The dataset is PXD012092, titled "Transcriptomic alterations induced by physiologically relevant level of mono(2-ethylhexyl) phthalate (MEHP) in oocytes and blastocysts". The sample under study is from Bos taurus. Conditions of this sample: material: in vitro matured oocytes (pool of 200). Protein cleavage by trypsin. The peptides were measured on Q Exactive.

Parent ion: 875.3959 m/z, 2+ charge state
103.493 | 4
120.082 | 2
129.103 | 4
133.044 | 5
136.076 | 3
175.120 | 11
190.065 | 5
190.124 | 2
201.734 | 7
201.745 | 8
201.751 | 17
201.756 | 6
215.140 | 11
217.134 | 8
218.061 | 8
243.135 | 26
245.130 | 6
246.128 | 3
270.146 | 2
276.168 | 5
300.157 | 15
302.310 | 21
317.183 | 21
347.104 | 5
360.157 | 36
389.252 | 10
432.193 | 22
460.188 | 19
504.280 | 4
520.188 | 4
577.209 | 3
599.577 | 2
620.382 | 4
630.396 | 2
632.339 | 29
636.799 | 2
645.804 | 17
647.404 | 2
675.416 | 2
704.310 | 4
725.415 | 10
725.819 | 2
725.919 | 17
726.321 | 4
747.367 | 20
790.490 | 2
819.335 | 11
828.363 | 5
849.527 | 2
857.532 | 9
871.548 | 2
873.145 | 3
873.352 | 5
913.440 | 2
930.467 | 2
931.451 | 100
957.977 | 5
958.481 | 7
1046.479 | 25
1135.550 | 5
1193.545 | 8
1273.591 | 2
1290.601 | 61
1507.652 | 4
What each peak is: y1 175.120, y2 276.168, y3 389.252, y4 504.280, y6 632.339, y7 747.367, y9 931.451, y10 1046.479, y11 1193.545, y12 1290.601, y12 2+ 645.804, y13 2+ 725.819, y14 1507.652, b2 243.135, b3 300.157, b4 460.188, b6 704.310, b7 819.335, y9-H2O 913.440, y12-H2O 2+ 636.799, a2 215.140, a4 432.193, internal-GC(+57.02)-CO 190.065, internal-PF-CO 217.134, internal-GC(+57.02) 218.061, internal-PF 245.130, internal-EGC(+57.02) 347.104, internal-PFD 360.157, internal-C(+57.02)PFD 520.188, immonium F 120.082, immonium C(cam) 133.044
Suggested sequence: LEGC(+57.02)PFDPSN(+0.98)GADLTR (high, 99%)
Formula: C73H112N20O28S | Theoretical neutral mass: 1748.7676 Da | Explained intensity: 72% | Cleavages seen: 12 of 15 | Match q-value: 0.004 | Protein: NLR family pyrin domain containing 8 (NLRP8, E1BL33) | Measured neutral mass: 1748.777 Da | Stretches of unproven order: L1-E2, P8-S9, G11-A12